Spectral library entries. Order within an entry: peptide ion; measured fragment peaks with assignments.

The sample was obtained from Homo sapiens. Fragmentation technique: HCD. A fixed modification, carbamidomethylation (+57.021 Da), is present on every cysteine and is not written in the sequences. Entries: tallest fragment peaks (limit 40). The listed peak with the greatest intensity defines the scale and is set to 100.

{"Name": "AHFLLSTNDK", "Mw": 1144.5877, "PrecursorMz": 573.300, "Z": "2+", "data": [[110.072,20.1,"Imm-H"],[120.081,3.1,"Imm-F"],[129.102,11.2,"y1-H2O"],[130.086,3.7,"y1-NH3"],[136.087,16.9],[147.113,15.1,"y1"],[164.082,4.5],[166.061,11.9],[175.119,5.2],[181.108,21.9,"a2"],[192.077,32.9],[209.103,100.0,"b2"],[257.139,3.1,"internal HF-CO"],[261.158,4.7,"internal FL"],[262.139,11.8,"y2"],[285.134,5.2,"internal HF"],[294.952,36.1],[323.134,3.1],[338.162,11.3,"b3-H2O"],[356.172,48.4,"b3"],[359.156,3.5,"y3-NH3"],[376.184,12.3,"y3"],[418.158,3.8,"internal STND"],[424.224,3.1],[469.254,8.4,"b4"],[477.230,10.2,"y4"],[511.218,4.2],[537.786,3.6,"y9++"],[546.249,3.6,"y5-H2O"],[555.784,3.8],[556.293,2.9],[564.261,22.7,"y5"],[677.347,20.3,"y6"],[790.432,27.4,"y7"],[791.415,10.1],[792.388,3.4],[851.410,3.0],[919.482,3.3,"y8-H2O"],[937.498,44.7,"y8"],[994.904,2.9]]}
Estimated probability: 99%

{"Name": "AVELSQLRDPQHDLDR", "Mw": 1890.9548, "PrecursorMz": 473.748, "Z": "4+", "data": [[102.055,12.7,"Imm-E"],[110.072,20.0,"Imm-H"],[120.081,55.7],[127.087,10.2],[129.102,13.5],[130.086,10.2],[136.076,29.3],[143.118,100.0,"a2"],[147.113,19.0],[155.081,9.4],[157.133,11.2],[171.113,28.7,"b2"],[173.129,10.5,"internal LS-CO"],[175.119,40.9,"y1"],[197.128,19.0],[201.123,30.4,"internal LS"],[215.139,38.1],[226.119,10.9,"internal PQ"],[228.134,11.6],[229.118,10.0,"internal VE"],[328.161,21.0,"y5++"],[403.230,16.3,"y3"],[418.241,28.9],[423.198,13.7],[440.717,39.5,"y7++"],[518.257,18.9,"y4"],[531.333,9.6],[568.620,15.1],[600.309,12.4],[604.303,9.4],[632.822,9.9,"y10++"],[655.315,28.0,"y5"],[662.326,11.9],[670.308,12.7],[717.458,8.9],[718.462,17.2],[740.368,43.3,"y12++"],[824.427,15.9],[842.435,16.6],[880.425,9.4,"y7"]]}
Estimated probability: 99%